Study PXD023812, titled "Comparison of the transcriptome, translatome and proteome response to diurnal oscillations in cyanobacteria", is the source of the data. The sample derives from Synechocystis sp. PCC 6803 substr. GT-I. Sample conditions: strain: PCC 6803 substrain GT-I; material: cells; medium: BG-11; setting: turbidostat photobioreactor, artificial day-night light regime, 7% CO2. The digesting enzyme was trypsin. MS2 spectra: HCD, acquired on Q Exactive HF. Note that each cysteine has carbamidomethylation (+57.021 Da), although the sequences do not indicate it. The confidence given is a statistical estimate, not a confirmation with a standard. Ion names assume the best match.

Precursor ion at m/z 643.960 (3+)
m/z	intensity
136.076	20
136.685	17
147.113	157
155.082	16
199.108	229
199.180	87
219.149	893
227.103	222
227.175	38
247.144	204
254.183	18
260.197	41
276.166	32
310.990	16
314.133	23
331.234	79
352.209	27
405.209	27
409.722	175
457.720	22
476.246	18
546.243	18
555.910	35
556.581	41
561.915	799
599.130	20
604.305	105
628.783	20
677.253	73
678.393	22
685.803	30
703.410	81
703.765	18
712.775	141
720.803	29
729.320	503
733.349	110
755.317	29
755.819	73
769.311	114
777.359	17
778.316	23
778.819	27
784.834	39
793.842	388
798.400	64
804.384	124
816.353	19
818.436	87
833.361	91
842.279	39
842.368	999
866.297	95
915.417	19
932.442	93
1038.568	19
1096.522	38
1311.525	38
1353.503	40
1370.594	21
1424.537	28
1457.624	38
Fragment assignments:
147.113 → y1
260.197 → y2
331.234 → y3
703.410 → y6
352.209 → y6^2
818.436 → y7
409.722 → y7^2
1096.522 → y9
628.783 → y10^2
1370.594 → y11
685.803 → y11^2
1457.624 → y12
729.320 → y12^2
793.842 → y13^2
842.368 → y14^2
561.915 → y14^3
247.144 → b2
720.803 → y12-NH3^2
784.834 → y13-H2O^2
833.361 → y14-H2O^2
219.149 → a2
199.108 → int. PE-CO
227.103 → int. PE
314.133 → int. PES
136.076 → imm(Y)
Leading candidate: FVPESNCYDDRSEALK
Assignment confidence: almost certain
PTMs: only the fixed ones
Calculated monoisotopic mass: 1928.8574 Da
Explained intensity: 75%
Cleavages seen: 11 of 15
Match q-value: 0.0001
Organism: Synechocystis sp.
Precursor neutral mass: 1928.858 Da
Probable co-eluting peptide: LLAEEGAGGAQQAEQAETR (3+), giving b2 227.175, y2 276.166, y3 405.209, y4 476.246, y5 604.305, y6 733.349, b9 798.400, y7 804.384, y8 932.442